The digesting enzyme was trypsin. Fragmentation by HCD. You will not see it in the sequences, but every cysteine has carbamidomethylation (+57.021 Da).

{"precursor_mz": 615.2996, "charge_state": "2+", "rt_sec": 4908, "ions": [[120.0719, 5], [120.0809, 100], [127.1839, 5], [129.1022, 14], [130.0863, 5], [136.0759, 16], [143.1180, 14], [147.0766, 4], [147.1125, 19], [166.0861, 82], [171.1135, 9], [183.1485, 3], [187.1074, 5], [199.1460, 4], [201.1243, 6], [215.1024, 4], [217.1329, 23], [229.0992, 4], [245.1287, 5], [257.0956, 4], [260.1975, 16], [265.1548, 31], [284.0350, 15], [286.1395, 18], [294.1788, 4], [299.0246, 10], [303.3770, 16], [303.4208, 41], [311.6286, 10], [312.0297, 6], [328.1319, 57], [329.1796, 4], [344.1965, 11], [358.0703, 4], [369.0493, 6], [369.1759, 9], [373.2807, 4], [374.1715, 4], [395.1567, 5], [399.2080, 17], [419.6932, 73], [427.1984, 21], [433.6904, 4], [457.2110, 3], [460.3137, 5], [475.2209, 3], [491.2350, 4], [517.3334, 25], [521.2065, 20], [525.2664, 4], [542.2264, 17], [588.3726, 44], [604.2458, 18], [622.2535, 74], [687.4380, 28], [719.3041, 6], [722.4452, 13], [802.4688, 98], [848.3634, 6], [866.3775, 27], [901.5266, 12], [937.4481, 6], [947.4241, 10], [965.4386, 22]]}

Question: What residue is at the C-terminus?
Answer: F, phenylalanine.

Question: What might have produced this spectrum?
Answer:
1. TPEFM(ox)PFVVF: confident, 98%

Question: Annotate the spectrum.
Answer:
- imm F, 120.0809
- y1, 166.0861
- b5, 622.2535
- y2, 265.1548
- b7, 866.3775
- b8, 965.4386
- internal PEFM(ox), 521.2065
- b5-18, 604.2458
- internal PFV, 344.1965
- b8-18, 947.4241
- a2, 171.1135
- a8, 937.4481
- b6, 719.3041
- b7-18, 848.3634
- internal PEF, 374.1715
- internal M(ox)PFV, 491.2350
- b4-18, 457.2110
- b4, 475.2209

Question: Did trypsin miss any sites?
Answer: Zero missed sites.

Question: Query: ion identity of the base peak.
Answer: You are looking at imm F at m/z 120.0809, which corresponds to the immonium ion of phenylalanine.

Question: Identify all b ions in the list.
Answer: b4, b5, b6, b7 and b8.